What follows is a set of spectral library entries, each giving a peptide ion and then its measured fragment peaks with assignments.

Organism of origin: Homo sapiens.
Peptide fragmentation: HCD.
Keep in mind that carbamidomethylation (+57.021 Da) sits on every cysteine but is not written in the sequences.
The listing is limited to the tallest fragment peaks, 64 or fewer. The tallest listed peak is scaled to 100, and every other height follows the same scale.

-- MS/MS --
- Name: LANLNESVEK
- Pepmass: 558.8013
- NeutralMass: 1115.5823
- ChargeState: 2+
      m/e       int     label
  110.072        28
  129.103        21    y1-H2O
  130.087         7    y1-NH3
  136.076         8
  147.113        26        y1
  155.118         5
  157.098         5
  157.134        49        a2
  159.092         4
  173.129         6
  175.120         8
  183.113         4
  185.129        35        b2
  186.088         6    int AN
  199.181         5
  200.140        23 int NL-CO
  201.124         6
  209.141         6
  213.994         7
  226.119         4
  228.136         8    int NL
  230.079         8
  237.136        14
  242.150         5
  254.150         5
  255.021         5
  258.146         6    y2-H2O
  276.157         8        y2
  284.010        22
  287.099         5
  289.163         7
  299.173        32        b3
  321.182         5
  329.111         6
  357.107         5
  371.705         8
  372.701         5
  375.225         8        y3
  412.183         5
  454.982         8
  455.971         5
  462.259        23        y4
  501.243         5
  522.843        16
  532.266        17
  540.857       100
  576.879        15
  591.301        15        y5
  606.604         5
  610.332         6
  688.316         6    y6-NH3
  705.344        68        y6
  742.404        58
  743.397        18
  818.433        28        y7
  828.410        15
  887.445         8
  915.449        16    y8-NH3
  932.472        72        y8
  968.478         5
  972.482         5
  986.486        15    y9-NH3
 1003.499        27
 1004.526        16
Match probability: 99%

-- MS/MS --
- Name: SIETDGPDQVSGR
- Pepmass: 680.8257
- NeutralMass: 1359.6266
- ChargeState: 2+
      m/e       int     label
  141.103         5
  169.098        21
  173.130       100        a2
  175.120         8        y1
  185.093         4
  193.691         4
  195.078         7
  197.872         4
  201.125        21        b2
  213.994        20
  225.046         5
  231.022         5
  239.094         6
  240.172         5
  246.184         4
  255.021        33
  268.168        30
  271.015         9
  275.011         4
  284.012        11
  299.064         7
  305.995         5
  313.027        21
  319.175        36        y3
  330.168         6        b3
  337.191        26
  367.237        21
  411.313         5
  418.246        23        y4
  436.261        38
  507.333         9
  513.344        57
  535.330        32
  546.304        29        y5
  758.384        20        y7
  815.403        66        y8
  930.448        21
 1031.494        21
 1160.555         6
Match probability: 99%

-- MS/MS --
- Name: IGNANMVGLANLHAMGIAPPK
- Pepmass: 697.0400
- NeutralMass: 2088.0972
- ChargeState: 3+
      m/e       int     label
  110.071         7 H immonium
  120.081        11
  129.102        10    y1-H2O
  134.993         7
  136.075         9
  159.091         7
  171.112        12        b2
  175.119         7
  186.087         8    int NA
  197.128         8
  215.139        11
  237.061        17
  242.150         4   int GLA
  243.109         7   int GNA
  244.165        17        y2
  246.090         8    int NM
  264.979        28
  266.978         6
  285.156        19        b3
  295.104         6
  300.130         4   int NAN
  306.990       100
  308.987        32
  318.142         7
  323.208         4    y3-H2O
  324.018         7
  328.196         4        a4
  341.218        78        y3
  356.193         6        b4
  395.044         8
  408.190         8
  412.253        13        y4
  425.215         8
  453.210        13    b5-NH3
  474.223         6
  581.287         4
  607.322         7
  610.336         9     y12^2
  656.328         4
  666.874         4     y13^2
  687.371         8
  695.386        43     y14^2
  713.402         8        y7
  722.350         8
  744.923        24     y15^2
  745.419        28 y15^2 13C
  773.446         7
  784.436        14        y8
  810.438        16     y16^2
  841.418         4
  867.466        14     y17^2
  879.441         4
  908.440        10
  919.450         4
  921.491        19        y9
  943.455        10
  944.452        10
  978.510         7
  980.504         4
  988.504         9     y20^2
 1049.560        10
 1148.620        17       y11
 1219.665         7       y12
 1389.769        13       y14
Match probability: 99%

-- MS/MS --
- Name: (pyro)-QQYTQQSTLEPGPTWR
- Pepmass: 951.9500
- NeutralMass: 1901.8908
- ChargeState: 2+
      m/e       int     label
  136.076         7 Y immonium
  168.191         1
  175.119         2        y1
  230.113         2    int TQ
  237.123         2 int YT-CO
  238.805         1
  240.099         5        b2
  247.109         3 int YT-H2O
  257.125         2    int QQ
  265.119         2    int YT
  294.952         6
  299.133         1
  341.142         1
  351.594         1
  358.175         3   int TQQ
  361.198         1        y2
  375.168         2        a3
  393.176         2   int QYT
  403.162        10        b3
  404.748         1
  404.801         1
  486.199        15    b4-H2O
  503.228         2
  504.210        14        b4
  559.300         2        y4
  614.259         7    b5-H2O
  616.326         2        y5
  632.269         7        b5
  713.375       100        y6
  742.319         2    b6-H2O
  743.312         2
  760.324        19        b6
  842.416        26        y7
  847.361         3        b7
  848.378         2
  852.403         2
  906.265         2
  912.384         3
  955.504         8        y8
 1025.457         2
 1056.541        10        y9
 1143.584        17       y10
 1271.648        13       y11
 1319.458         2
 1569.968         2
 1867.263         2
 1908.594         2
Match probability: 90%